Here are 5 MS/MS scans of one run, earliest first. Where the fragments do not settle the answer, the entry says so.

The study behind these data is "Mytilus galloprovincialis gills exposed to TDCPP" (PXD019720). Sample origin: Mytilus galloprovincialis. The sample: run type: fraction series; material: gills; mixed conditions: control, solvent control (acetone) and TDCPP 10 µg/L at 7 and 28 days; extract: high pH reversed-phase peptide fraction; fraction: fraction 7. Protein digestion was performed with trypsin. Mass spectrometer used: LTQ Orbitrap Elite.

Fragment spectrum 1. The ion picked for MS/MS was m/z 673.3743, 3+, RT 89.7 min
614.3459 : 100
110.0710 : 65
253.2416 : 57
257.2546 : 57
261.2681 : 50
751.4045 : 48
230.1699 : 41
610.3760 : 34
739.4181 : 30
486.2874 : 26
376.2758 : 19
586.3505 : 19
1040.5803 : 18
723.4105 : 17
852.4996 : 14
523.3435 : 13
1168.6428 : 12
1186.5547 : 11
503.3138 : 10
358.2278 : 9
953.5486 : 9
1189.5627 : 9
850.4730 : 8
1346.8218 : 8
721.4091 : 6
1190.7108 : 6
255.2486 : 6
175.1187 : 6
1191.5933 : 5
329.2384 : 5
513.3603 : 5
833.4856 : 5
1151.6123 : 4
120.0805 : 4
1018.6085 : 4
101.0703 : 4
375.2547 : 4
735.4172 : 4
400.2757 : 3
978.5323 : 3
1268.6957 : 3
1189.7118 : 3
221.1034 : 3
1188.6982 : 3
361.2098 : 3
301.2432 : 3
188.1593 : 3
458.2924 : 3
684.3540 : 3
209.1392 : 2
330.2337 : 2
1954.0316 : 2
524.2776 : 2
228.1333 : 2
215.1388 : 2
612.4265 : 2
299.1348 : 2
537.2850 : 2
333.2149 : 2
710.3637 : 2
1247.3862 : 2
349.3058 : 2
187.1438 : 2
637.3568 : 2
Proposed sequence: (+229.16)-QQQHVQSTLESFK(+229.16)
P(correct): 0.99
Could also be: nothing close
Chemical formula: C83[13C]8H146N22[15N]2O27
Explained intensity: 64%
Bonds covered: 12 of 12
Source protein: SH3 domain-binding glutamic acid-rich protein (MGAL_10B067948, A0A8B6E8T3)
Ion assignments:
614.3459 : 100 [b3]
110.0710 : 65 [immonium H]
253.2416 : 57 [?]
257.2546 : 57 [?]
261.2681 : 50 [?]
751.4045 : 48 [b4]
230.1699 : 41 [cleaved tag]
610.3760 : 34 [y3]
739.4181 : 30 [y4]
486.2874 : 26 [b2]
376.2758 : 19 [y1]
586.3505 : 19 [a3]
1040.5803 : 18 [y7]
723.4105 : 17 [a4]
852.4996 : 14 [y5]
523.3435 : 13 [y2]
1168.6428 : 12 [y8]
1186.5547 : 11 [?]
503.3138 : 10 [?]
358.2278 : 9 [b1]
953.5486 : 9 [y6]
1189.5627 : 9 [?]
850.4730 : 8 [b5]
1346.8218 : 8 [?]
721.4091 : 6 [y4-H2O]
1190.7108 : 6 [?]
255.2486 : 6 [?]
175.1187 : 6 [?]
1191.5933 : 5 [?]
329.2384 : 5 [?]
513.3603 : 5 [?]
833.4856 : 5 [?]
1151.6123 : 4 [y8-NH3]
120.0805 : 4 [immonium F]
1018.6085 : 4 [?]
101.0703 : 4 [immonium Q]
375.2547 : 4 [?]
735.4172 : 4 [?]
400.2757 : 3 [?]
978.5323 : 3 [b6]
1268.6957 : 3 [?]
1189.7118 : 3 [?]
221.1034 : 3 [?]
1188.6982 : 3 [?]
361.2098 : 3 [y4-H2O^2]
301.2432 : 3 [?]
188.1593 : 3 [?]
458.2924 : 3 [a2]
684.3540 : 3 [?]
209.1392 : 2 [?]
330.2337 : 2 [a1]
1954.0316 : 2 [?]
524.2776 : 2 [b7-H2O^2]
228.1333 : 2 [int VQ]
215.1388 : 2 [int TL]
612.4265 : 2 [?]
299.1348 : 2 [?]
537.2850 : 2 [?]
333.2149 : 2 [?]
710.3637 : 2 [?]
1247.3862 : 2 [?]
349.3058 : 2 [?]
187.1438 : 2 [int TL-CO]
637.3568 : 2 [?]

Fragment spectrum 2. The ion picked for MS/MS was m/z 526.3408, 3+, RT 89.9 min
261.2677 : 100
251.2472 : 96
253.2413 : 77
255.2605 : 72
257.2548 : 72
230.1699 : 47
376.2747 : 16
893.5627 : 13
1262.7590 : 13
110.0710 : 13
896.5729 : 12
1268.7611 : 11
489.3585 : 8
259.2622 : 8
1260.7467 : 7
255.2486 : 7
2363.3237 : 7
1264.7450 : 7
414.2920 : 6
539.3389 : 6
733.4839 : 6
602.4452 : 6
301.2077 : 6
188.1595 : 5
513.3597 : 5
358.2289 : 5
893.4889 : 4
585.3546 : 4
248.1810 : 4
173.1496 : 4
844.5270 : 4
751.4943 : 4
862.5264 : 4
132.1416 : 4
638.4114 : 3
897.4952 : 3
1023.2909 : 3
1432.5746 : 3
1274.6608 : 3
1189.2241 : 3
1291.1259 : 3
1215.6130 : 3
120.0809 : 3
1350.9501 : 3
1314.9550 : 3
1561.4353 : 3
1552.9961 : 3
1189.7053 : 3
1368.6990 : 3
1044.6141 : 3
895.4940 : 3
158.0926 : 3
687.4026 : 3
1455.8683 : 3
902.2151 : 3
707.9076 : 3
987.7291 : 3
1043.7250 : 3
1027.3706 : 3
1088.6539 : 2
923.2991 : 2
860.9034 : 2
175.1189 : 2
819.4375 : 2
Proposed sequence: (+229.16)-QK(+229.16)EMLLK(+229.16)
P(correct): 0.90
Could also be: nothing close
Chemical formula: C63[13C]12H132N13[15N]3O17S
Explained intensity: 13%
Bonds covered: 6 of 6
Source protein: Uncharacterized protein (MGAL_10B071818, A0A8B6D982)
Ion assignments:
261.2677 : 100 [?]
251.2472 : 96 [?]
253.2413 : 77 [?]
255.2605 : 72 [?]
257.2548 : 72 [?]
230.1699 : 47 [cleaved tag]
376.2747 : 16 [y1]
893.5627 : 13 [?]
1262.7590 : 13 [?]
110.0710 : 13 [?]
896.5729 : 12 [?]
1268.7611 : 11 [?]
489.3585 : 8 [y2]
259.2622 : 8 [?]
1260.7467 : 7 [?]
255.2486 : 7 [?]
2363.3237 : 7 [?]
1264.7450 : 7 [?]
414.2920 : 6 [?]
539.3389 : 6 [?]
733.4839 : 6 [y4]
602.4452 : 6 [y3]
301.2077 : 6 [?]
188.1595 : 5 [?]
513.3597 : 5 [?]
358.2289 : 5 [b1]
893.4889 : 4 [?]
585.3546 : 4 [?]
248.1810 : 4 [?]
173.1496 : 4 [?]
844.5270 : 4 [b3]
751.4943 : 4 [?]
862.5264 : 4 [y5]
132.1416 : 4 [?]
638.4114 : 3 [?]
897.4952 : 3 [?]
1023.2909 : 3 [?]
1432.5746 : 3 [?]
1274.6608 : 3 [?]
1189.2241 : 3 [?]
1291.1259 : 3 [?]
1215.6130 : 3 [?]
120.0809 : 3 [?]
1350.9501 : 3 [?]
1314.9550 : 3 [?]
1561.4353 : 3 [?]
1552.9961 : 3 [?]
1189.7053 : 3 [?]
1368.6990 : 3 [?]
1044.6141 : 3 [?]
895.4940 : 3 [?]
158.0926 : 3 [?]
687.4026 : 3 [?]
1455.8683 : 3 [?]
902.2151 : 3 [?]
707.9076 : 3 [?]
987.7291 : 3 [?]
1043.7250 : 3 [?]
1027.3706 : 3 [?]
1088.6539 : 2 [b5]
923.2991 : 2 [?]
860.9034 : 2 [?]
175.1189 : 2 [?]
819.4375 : 2 [?]

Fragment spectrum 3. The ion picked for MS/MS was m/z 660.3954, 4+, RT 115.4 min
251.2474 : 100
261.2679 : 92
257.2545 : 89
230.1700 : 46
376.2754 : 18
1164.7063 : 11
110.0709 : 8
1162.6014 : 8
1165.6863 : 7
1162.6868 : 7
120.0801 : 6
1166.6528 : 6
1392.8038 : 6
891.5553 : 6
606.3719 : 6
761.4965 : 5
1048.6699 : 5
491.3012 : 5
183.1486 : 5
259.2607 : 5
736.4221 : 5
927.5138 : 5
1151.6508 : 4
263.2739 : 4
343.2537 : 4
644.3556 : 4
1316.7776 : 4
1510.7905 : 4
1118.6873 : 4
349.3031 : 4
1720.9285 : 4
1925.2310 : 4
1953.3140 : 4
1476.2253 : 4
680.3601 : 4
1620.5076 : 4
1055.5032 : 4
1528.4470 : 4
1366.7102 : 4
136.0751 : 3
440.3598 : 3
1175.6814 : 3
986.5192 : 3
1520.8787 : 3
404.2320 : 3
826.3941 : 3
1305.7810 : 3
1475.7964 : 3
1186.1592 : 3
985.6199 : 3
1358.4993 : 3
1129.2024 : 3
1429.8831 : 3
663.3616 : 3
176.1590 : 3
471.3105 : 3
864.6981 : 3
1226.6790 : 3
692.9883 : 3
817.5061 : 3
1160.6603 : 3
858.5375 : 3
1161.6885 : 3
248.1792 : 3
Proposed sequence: (+229.16)-SSK(+229.16)PIFQSAADSLK(+229.16)DK(+229.16)
P(correct): 0.90
Could also be: nothing close
Chemical formula: C107[13C]16H204N24[15N]4O34
Explained intensity: 19%
Bonds covered: 10 of 15
Source protein: Protein disulfide isomerase family A, member 5 (MGAL_10B034982, A0A8B6H751)
Ion assignments:
251.2474 : 100 [?]
261.2679 : 92 [?]
257.2545 : 89 [?]
230.1700 : 46 [cleaved tag]
376.2754 : 18 [y1]
1164.7063 : 11 [?]
110.0709 : 8 [?]
1162.6014 : 8 [?]
1165.6863 : 7 [?]
1162.6868 : 7 [?]
120.0801 : 6 [immonium F]
1166.6528 : 6 [?]
1392.8038 : 6 [y9]
891.5553 : 6 [?]
606.3719 : 6 [?]
761.4965 : 5 [b3]
1048.6699 : 5 [y5]
491.3012 : 5 [y2]
183.1486 : 5 [?]
259.2607 : 5 [?]
736.4221 : 5 [?]
927.5138 : 5 [?]
1151.6508 : 4 [?]
263.2739 : 4 [?]
343.2537 : 4 [?]
644.3556 : 4 [?]
1316.7776 : 4 [b8-NH3]
1510.7905 : 4 [?]
1118.6873 : 4 [b6]
349.3031 : 4 [?]
1720.9285 : 4 [?]
1925.2310 : 4 [?]
1953.3140 : 4 [?]
1476.2253 : 4 [?]
680.3601 : 4 [?]
1620.5076 : 4 [?]
1055.5032 : 4 [?]
1528.4470 : 4 [?]
1366.7102 : 4 [?]
136.0751 : 3 [?]
440.3598 : 3 [?]
1175.6814 : 3 [?]
986.5192 : 3 [?]
1520.8787 : 3 [y10]
404.2320 : 3 [b2]
826.3941 : 3 [?]
1305.7810 : 3 [y8]
1475.7964 : 3 [?]
1186.1592 : 3 [?]
985.6199 : 3 [?]
1358.4993 : 3 [?]
1129.2024 : 3 [?]
1429.8831 : 3 [?]
663.3616 : 3 [?]
176.1590 : 3 [?]
471.3105 : 3 [?]
864.6981 : 3 [?]
1226.6790 : 3 [?]
692.9883 : 3 [?]
817.5061 : 3 [?]
1160.6603 : 3 [?]
858.5375 : 3 [b4]
1161.6885 : 3 [y15^2]
248.1792 : 3 [?]

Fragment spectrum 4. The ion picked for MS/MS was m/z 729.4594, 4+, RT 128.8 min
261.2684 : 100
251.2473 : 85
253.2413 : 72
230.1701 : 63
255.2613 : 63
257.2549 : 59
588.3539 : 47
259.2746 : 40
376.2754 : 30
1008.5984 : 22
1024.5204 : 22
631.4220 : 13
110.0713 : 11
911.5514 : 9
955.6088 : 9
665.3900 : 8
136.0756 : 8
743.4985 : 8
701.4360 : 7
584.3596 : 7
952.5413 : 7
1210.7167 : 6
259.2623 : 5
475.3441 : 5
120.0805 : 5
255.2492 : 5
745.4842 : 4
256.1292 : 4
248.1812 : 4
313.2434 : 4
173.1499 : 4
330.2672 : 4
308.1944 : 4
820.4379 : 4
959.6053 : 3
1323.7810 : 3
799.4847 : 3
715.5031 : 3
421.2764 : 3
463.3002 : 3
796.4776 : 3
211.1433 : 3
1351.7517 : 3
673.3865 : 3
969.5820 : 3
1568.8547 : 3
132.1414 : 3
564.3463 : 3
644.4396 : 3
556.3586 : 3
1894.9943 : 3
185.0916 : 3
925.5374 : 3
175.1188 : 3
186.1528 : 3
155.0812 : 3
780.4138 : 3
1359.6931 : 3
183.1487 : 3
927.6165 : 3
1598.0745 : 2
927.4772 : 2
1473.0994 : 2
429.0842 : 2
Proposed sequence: (+229.16)-TGK(+229.16)PIPGTIPEK(+229.16)PPIIPDK(+229.16)
P(correct): 0.60
Could also be: nothing close
Ion assignments:
261.2684 : 100 [?]
251.2473 : 85 [?]
253.2413 : 72 [?]
230.1701 : 63 [cleaved tag]
255.2613 : 63 [?]
257.2549 : 59 [?]
588.3539 : 47 [y3]
259.2746 : 40 [?]
376.2754 : 30 [y1]
1008.5984 : 22 [?]
1024.5204 : 22 [?]
631.4220 : 13 [?]
110.0713 : 11 [?]
911.5514 : 9 [?]
955.6088 : 9 [?]
665.3900 : 8 [?]
136.0756 : 8 [?]
743.4985 : 8 [?]
701.4360 : 7 [y4]
584.3596 : 7 [?]
952.5413 : 7 [?]
1210.7167 : 6 [?]
259.2623 : 5 [?]
475.3441 : 5 [?]
120.0805 : 5 [?]
255.2492 : 5 [?]
745.4842 : 4 [b3]
256.1292 : 4 [?]
248.1812 : 4 [?]
313.2434 : 4 [?]
173.1499 : 4 [?]
330.2672 : 4 [?]
308.1944 : 4 [?]
820.4379 : 4 [?]
959.6053 : 3 [?]
1323.7810 : 3 [?]
799.4847 : 3 [?]
715.5031 : 3 [?]
421.2764 : 3 [?]
463.3002 : 3 [?]
796.4776 : 3 [?]
211.1433 : 3 [?]
1351.7517 : 3 [?]
673.3865 : 3 [?]
969.5820 : 3 [?]
1568.8547 : 3 [?]
132.1414 : 3 [?]
564.3463 : 3 [?]
644.4396 : 3 [?]
556.3586 : 3 [?]
1894.9943 : 3 [?]
185.0916 : 3 [?]
925.5374 : 3 [?]
175.1188 : 3 [?]
186.1528 : 3 [?]
155.0812 : 3 [?]
780.4138 : 3 [?]
1359.6931 : 3 [?]
183.1487 : 3 [?]
927.6165 : 3 [?]
1598.0745 : 2 [?]
927.4772 : 2 [?]
1473.0994 : 2 [?]
429.0842 : 2 [?]

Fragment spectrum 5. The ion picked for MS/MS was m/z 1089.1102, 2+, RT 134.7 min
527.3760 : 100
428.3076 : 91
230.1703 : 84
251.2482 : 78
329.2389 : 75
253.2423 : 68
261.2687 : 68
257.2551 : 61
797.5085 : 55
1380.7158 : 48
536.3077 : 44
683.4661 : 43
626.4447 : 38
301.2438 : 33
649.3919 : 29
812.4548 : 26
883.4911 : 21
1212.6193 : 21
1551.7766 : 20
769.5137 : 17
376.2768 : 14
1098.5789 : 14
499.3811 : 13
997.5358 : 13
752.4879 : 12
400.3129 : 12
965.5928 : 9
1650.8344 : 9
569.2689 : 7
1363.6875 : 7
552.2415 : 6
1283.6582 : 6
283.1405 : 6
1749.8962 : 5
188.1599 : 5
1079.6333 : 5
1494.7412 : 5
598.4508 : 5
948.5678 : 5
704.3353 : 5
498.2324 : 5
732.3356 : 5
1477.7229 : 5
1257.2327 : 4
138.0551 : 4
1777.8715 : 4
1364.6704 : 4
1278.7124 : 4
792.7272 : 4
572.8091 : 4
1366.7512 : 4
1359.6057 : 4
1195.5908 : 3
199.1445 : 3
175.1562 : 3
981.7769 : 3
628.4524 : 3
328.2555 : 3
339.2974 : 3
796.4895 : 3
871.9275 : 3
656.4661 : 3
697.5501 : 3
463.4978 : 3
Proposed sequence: (+229.16)-VVVVGNPANTNAYIC(+57.02)K(+229.16)
P(correct): 0.99
Could also be: nothing close
Chemical formula: C91[13C]8H163N23[15N]2O27S
Explained intensity: 70%
Bonds covered: 15 of 15
Source protein: Malate dehydrogenase (MGAL_10B049307, Q3S892)
Ion assignments:
527.3760 : 100 [b3]
428.3076 : 91 [b2]
230.1703 : 84 [cleaved tag]
251.2482 : 78 [?]
329.2389 : 75 [b1]
253.2423 : 68 [?]
261.2687 : 68 [?]
257.2551 : 61 [?]
797.5085 : 55 [b6]
1380.7158 : 48 [y10]
536.3077 : 44 [y2]
683.4661 : 43 [b5]
626.4447 : 38 [b4]
301.2438 : 33 [a1]
649.3919 : 29 [y3]
812.4548 : 26 [y4]
883.4911 : 21 [y5]
1212.6193 : 21 [y8]
1551.7766 : 20 [y12]
769.5137 : 17 [a6]
376.2768 : 14 [y1]
1098.5789 : 14 [y7]
499.3811 : 13 [a3]
997.5358 : 13 [y6]
752.4879 : 12 [?]
400.3129 : 12 [a2]
965.5928 : 9 [b8]
1650.8344 : 9 [y13]
569.2689 : 7 [int PANTNA]
1363.6875 : 7 [y10-NH3]
552.2415 : 6 [?]
1283.6582 : 6 [y9]
283.1405 : 6 [int NPA]
1749.8962 : 5 [?]
188.1599 : 5 [?]
1079.6333 : 5 [b9]
1494.7412 : 5 [y11]
598.4508 : 5 [a4]
948.5678 : 5 [b8-NH3]
704.3353 : 5 [?]
498.2324 : 5 [int PANTN]
732.3356 : 5 [?]
1477.7229 : 5 [y11-NH3]
1257.2327 : 4 [?]
138.0551 : 4 [?]
1777.8715 : 4 [?]
1364.6704 : 4 [?]
1278.7124 : 4 [?]
792.7272 : 4 [?]
572.8091 : 4 [?]
1366.7512 : 4 [?]
1359.6057 : 4 [?]
1195.5908 : 3 [y8-NH3]
199.1445 : 3 [int VV]
175.1562 : 3 [?]
981.7769 : 3 [?]
628.4524 : 3 [?]
328.2555 : 3 [?]
339.2974 : 3 [?]
796.4895 : 3 [?]
871.9275 : 3 [?]
656.4661 : 3 [?]
697.5501 : 3 [?]
463.4978 : 3 [?]